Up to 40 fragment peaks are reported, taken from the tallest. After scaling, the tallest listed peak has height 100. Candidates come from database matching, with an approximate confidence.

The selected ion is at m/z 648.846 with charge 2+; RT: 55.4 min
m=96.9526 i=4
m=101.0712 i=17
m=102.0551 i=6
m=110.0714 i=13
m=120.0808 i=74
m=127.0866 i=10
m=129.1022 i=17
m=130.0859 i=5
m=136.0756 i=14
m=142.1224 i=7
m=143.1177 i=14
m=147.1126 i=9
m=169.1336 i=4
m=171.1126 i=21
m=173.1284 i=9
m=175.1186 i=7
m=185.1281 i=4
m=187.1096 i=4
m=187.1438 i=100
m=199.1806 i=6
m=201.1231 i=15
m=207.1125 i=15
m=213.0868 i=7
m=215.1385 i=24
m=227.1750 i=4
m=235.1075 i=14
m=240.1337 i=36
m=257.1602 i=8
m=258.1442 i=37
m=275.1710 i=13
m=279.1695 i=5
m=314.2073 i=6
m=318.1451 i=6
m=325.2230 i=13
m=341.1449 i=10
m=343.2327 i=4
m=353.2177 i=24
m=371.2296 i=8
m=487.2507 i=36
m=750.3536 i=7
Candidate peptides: {"TIFSFTLPDQK": "90%"}
Modifications: none
Chemical formula: C61H93N13O18
Bonds covered: 4 of 10
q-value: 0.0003
Order not fixed by the main ion series: T1-I2, F3-L7, P8-D9
Fragment ions: 101.0712 is immonium Q, 120.0808 is immonium F, 129.1022 is y1-H2O, 130.0859 is y1-NH3, 147.1126 is y1, 187.1438 is a2, 207.1125 is internal-FS-CO, 213.0868 is internal-PD, 215.1385 is b2, 235.1075 is internal-FS, 257.1602 is y2-H2O, 258.1442 is y2-NH3, 275.1710 is y2, 341.1449 is internal-PDQ, 487.2507 is y4

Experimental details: The enzyme used for digestion was trypsin. Fragmentation was carried out by HCD.